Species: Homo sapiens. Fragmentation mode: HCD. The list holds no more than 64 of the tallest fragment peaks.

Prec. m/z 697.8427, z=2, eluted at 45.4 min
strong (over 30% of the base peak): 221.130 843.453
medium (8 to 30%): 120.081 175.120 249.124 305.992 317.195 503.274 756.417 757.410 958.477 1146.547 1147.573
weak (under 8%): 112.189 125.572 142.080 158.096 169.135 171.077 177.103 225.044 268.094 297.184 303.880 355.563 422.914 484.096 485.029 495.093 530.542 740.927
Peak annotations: 175.120 -> y1 +R; 317.195 -> y3 +AA; 503.274 -> y4 +W; 756.417 -> y7 +GPV; 843.453 -> y8 +S; 958.477 -> y9 +D; 249.124 -> b2 +TF; 221.130 -> a2; 120.081 -> imm(F)
Proposed peptide: TFSTDSGPVWAAR
Certainty: firm
Formula: C62H91N17O20 | Precursor mass error: +5.9 ppm | Intensity explained: 67% | Bond coverage: 7 of 12 | Protein: Cytochrome P450 1A2 (CYP1A2, P05177) | Protein positions: 124-136 | Taxon: Homo sapiens | Measured neutral mass: 1393.671 Da | Residues the ladder does not order: T1-F2, S3-T4, G7-V9